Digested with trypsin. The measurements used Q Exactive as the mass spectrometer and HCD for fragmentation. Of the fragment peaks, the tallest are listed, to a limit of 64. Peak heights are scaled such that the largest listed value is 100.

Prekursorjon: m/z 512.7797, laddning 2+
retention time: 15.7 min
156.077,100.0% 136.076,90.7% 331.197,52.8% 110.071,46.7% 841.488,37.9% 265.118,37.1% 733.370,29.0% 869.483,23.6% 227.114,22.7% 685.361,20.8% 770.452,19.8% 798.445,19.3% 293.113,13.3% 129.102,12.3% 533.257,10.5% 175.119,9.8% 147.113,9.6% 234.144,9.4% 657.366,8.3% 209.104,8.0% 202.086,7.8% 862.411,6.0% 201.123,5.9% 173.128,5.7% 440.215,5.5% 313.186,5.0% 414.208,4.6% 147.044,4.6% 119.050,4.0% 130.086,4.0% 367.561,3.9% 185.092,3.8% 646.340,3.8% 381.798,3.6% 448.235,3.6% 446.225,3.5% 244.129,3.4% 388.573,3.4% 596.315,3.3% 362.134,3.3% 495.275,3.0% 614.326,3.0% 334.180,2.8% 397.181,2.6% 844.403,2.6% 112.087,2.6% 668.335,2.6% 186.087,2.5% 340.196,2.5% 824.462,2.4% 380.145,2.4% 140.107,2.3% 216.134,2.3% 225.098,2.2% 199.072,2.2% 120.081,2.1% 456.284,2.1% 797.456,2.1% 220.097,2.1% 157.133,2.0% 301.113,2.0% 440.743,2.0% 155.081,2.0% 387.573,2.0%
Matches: {"RAGEISALAH": "99%"}
Mods: none
Monoisotopic mass: 1023.5461 Da
Observed mass: 1023.545 Da
Explained peaks:
  156.077 y1
  110.071 imm. H
  841.488 a9
  869.483 b9
  227.114 y2
  685.361 b7
  770.452 a8
  798.445 b8
  657.366 a7
  209.104 y2-H2O
  414.208 b4
  596.315 b6-H2O
  614.326 b6
  334.180 b7-H2O++
  397.181 b4-NH3
  112.087 imm. R-NH3
  668.335 b7-NH3
  340.196 y3